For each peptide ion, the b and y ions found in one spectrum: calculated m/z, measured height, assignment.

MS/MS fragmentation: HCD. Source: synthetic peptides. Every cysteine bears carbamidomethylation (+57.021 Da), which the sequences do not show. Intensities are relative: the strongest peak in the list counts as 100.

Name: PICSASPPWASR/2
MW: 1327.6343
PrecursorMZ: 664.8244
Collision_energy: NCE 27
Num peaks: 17
175.119 4 y1
211.144 31 b2
262.151 4 y2
333.188 4 y3
357.190 3 y6++
371.175 29 b3
458.207 7 b4
529.244 11 b5
559.756 16 y10++
616.276 19 b6
713.373 74 y6
800.405 53 y7
871.442 27 y8
958.474 50 y9
1067.498 1 b10
1118.505 100 y10
1231.589 6 y11

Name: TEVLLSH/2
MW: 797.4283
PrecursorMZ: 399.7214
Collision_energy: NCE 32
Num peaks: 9
156.077 98 y1
231.098 76 b2
235.142 2 y4++
243.109 100 y2
330.166 6 b3
356.193 39 y3
469.277 30 y4
568.345 25 y5
697.388 4 y6

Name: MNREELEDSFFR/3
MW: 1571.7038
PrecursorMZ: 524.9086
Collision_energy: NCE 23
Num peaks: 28
175.119 6 y1
235.132 2 y3++
246.091 3 b2
266.121 2 b4++
278.648 6 y4++
322.187 23 y2
330.642 14 b5++
336.161 7 y5++
387.184 22 b6++
400.682 5 y6++
402.192 3 b3
451.705 32 b7++
457.224 6 y7++
469.256 28 y3
509.219 25 b8++
531.234 5 b4
552.735 9 b9++
556.288 42 y4
660.277 47 b5
664.318 9 y10++
671.315 100 y5
721.339 40 y11++
773.361 41 b6
800.357 49 y6
902.404 12 b7
913.441 7 y7
1017.431 3 b8
1104.463 2 b9

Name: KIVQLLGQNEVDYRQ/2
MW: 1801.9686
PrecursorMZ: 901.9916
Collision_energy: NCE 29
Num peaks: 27
147.076 14 y1
242.186 10 b2
303.178 10 y2
341.255 14 b3
466.241 100 y3
469.313 7 b4
581.268 17 y4
582.397 22 b5
667.839 2 y11++
680.336 9 y5
695.481 23 b6
731.868 2 y12++
752.503 5 b7
781.402 4 y13++
809.379 7 y6
828.957 12 b14++
880.561 6 b8
923.422 17 y7
994.604 2 b9
1051.480 10 y8
1108.502 82 y9
1123.647 3 b10
1221.586 44 y10
1334.670 23 y11
1337.742 11 b12
1462.729 12 y12
1561.797 5 y13

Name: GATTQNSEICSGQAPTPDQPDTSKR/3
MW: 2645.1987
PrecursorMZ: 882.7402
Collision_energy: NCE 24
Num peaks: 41
129.066 5 b2
175.119 5 y1
230.114 28 b3
331.161 11 b4
352.190 10 y6++
390.246 2 y3
416.220 10 y7++
459.220 11 b5
491.294 7 y4
522.259 80 y9++
572.783 5 y10++
573.263 8 b6
606.321 1 y5
621.310 79 y11++
656.828 29 y12++
660.295 3 b7
703.373 25 y6
720.857 2 y13++
749.368 9 y14++
789.337 4 b8
792.884 14 y15++
831.432 13 y7
872.900 44 y16++
902.421 7 b9
929.442 30 y17++
946.459 2 y8
993.963 27 y18++
1037.479 51 y19++
1043.512 21 y9
1062.452 3 b10
1094.500 100 y20++
1144.559 3 y10
1158.530 47 y21++
1206.505 1 b12
1209.053 30 y22++
1241.612 28 y11
1259.577 8 y23++
1312.649 5 y12
1334.564 3 b13
1405.601 9 b14
1603.702 4 b16

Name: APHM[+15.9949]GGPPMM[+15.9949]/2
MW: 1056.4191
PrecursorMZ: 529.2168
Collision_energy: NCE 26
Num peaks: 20
166.053 100 y1
297.094 14 y2
306.156 4 b3
332.647 13 b7++
381.174 32 b8++
394.146 22 y3
445.172 2 y8++
446.694 13 b9++
453.191 5 b4
491.199 23 y4
493.698 4 y9++
510.213 3 b5
548.221 3 y5
567.234 17 b6
605.242 3 y6
664.287 18 b7
752.278 3 y7
761.340 9 b8
889.336 1 y8
892.380 79 b9

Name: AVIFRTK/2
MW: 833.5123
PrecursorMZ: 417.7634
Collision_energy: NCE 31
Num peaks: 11
147.113 1 y1
171.113 24 b2
248.160 2 y2
276.169 1 y4++
284.197 2 b3
332.711 19 y5++
382.245 5 y6++
404.262 7 y3
551.330 62 y4
664.414 100 y5
763.482 4 y6

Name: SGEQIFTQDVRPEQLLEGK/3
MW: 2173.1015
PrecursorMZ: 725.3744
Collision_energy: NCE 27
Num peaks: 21
145.061 7 b2
147.113 1 y1
204.134 7 y2
274.103 13 b3
333.177 3 y3
402.162 22 b4
446.261 2 y4
515.246 11 b5
535.304 4 y9++
559.345 1 y5
584.838 16 y10++
642.351 6 y11++
662.314 2 b6
706.381 10 y12++
756.904 32 y13++
830.439 100 y14++
886.981 44 y15++
913.499 3 y8
951.010 16 y16++
1015.531 2 y17++
1168.668 1 y10

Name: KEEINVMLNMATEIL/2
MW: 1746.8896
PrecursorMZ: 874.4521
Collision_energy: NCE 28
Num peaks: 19
132.102 15 y1
245.186 100 y2
387.187 12 b3
500.271 17 b4
536.279 32 b9++
546.313 11 y5
601.799 58 b10++
614.314 21 b5
637.318 42 b11++
687.841 46 b12++
713.383 78 b6
752.363 57 b13++
808.905 57 b14++
844.423 35 b7
957.507 52 b8
1071.550 53 b9
1202.591 25 b10
1374.676 17 b12
1503.718 23 b13

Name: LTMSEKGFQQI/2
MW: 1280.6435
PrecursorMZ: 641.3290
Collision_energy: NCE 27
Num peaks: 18
132.102 9 y1
215.139 90 b2
260.160 38 y2
388.219 8 y3
511.752 14 b9++
534.263 13 y9++
562.254 5 b5
575.782 26 b10++
584.787 7 y10++
690.349 5 b6
720.404 13 y6
849.446 17 y7
894.439 17 b8
936.479 85 y8
1022.498 67 b9
1067.519 100 y9
1150.556 17 b10
1168.567 27 y10

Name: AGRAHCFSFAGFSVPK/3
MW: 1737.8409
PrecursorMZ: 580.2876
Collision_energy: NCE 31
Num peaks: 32
129.066 2 b2
147.113 28 y1
244.166 100 y2
247.135 8 b5++
285.167 3 b3
327.150 44 b6++
343.234 8 y3
356.204 2 b4
400.685 32 b7++
430.266 4 y4
444.201 46 b8++
493.263 42 b5
517.735 20 b9++
553.253 26 b10++
577.334 5 y5
581.764 45 b11++
634.356 23 y6
653.294 12 b6
655.298 12 b12++
698.814 21 b13++
705.393 29 y7
748.349 2 b14++
800.362 7 b7
852.461 18 y8
887.394 8 b8
939.493 21 y9
1034.463 4 b9
1086.562 6 y10
1105.500 3 b10
1162.521 4 b11
1246.593 2 y11
1396.621 2 b13